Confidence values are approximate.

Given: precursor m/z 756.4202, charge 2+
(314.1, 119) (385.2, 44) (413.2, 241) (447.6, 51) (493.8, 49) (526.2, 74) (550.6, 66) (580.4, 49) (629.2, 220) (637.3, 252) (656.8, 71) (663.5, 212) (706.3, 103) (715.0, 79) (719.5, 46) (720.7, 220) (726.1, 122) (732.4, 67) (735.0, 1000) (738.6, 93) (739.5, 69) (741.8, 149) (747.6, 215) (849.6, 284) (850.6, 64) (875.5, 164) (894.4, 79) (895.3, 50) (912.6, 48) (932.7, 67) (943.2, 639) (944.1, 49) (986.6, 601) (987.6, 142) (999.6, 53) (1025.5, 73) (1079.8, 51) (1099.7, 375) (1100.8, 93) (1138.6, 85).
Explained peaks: 314.1 [b3+], 385.2 [a4+], 413.2 [b4+], 493.8 [y9++], 526.2 [b5+], 550.6 [y10++], 580.4 [y5+], 637.3 [y6+], 663.5 [b6+], 732.4 [y7-H2O+], 747.6 [p-H2O++], 849.6 [y8+], 850.6 [y8+ M+1], 875.5 [b8+], 932.7 [b9+], 986.6 [y9+], 987.6 [y9+ M+1], 1079.8 [b10+], 1099.7 [y10+], 1100.8 [y10+ M+1]
Peptide call: [Carbamyl]-GVNVIHVLGFQSAK
ID confidence: 85%
Calculated monoisotopic mass: 1510.8256 Da
Bonds covered: 7 of 13
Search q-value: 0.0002
Source protein: Dihydroorotate dehydrogenase B (NAD(+)), electron transfer subunit (pyrK, P25983)
Neutral mass: 1510.826 Da

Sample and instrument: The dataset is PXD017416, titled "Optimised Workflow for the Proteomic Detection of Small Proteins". The biological material was derived from Bacillus subtilis subsp. subtilis str. 168. Conditions of this sample: strain: 168 trp+; material: cells; extract: Lys-C digest; method: LTQ Orbitrap Elite, CID. The peptide ions were fragmented by CID. Fragment tolerance: 0.5 m/z.